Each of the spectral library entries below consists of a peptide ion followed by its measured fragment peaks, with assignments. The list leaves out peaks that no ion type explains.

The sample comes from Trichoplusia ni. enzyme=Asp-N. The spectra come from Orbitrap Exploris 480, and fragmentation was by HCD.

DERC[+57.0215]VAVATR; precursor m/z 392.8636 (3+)
731.315 ... 37% "b6+"
703.319 ... 13% "a6+"
660.279 ... 36% "b5+"
632.285 ... 25% "a5+"
561.209 ... 51% "b4+"
533.215 ... 12% "a4+"
517.310 ... 65% "y5+"
466.759 ... 8% "y8++"
446.272 ... 97% "y4+"
446.183 ... 5% "internal-ERC[+57.0215]"
401.177 ... 18% "b3+"
347.204 ... 100% "y3+"
330.643 ... 8% "b5++"
330.177 ... 13% "y3-NH3+"
281.109 ... 10% "b4++"
276.167 ... 18% "y2+"
259.140 ... 16% "y2-NH3+"
245.078 ... 8% "b2+"
217.082 ... 12% "a2+"
175.119 ... 34% "y1+"
173.093 ... 5% "internal-AT"
171.114 ... 8% "internal-VA"
158.093 ... 13% "y1-NH3+"
145.097 ... 5% "internal-AT-CO"
143.118 ... 16% "internal-VA-CO"
Conf.: very high, 99%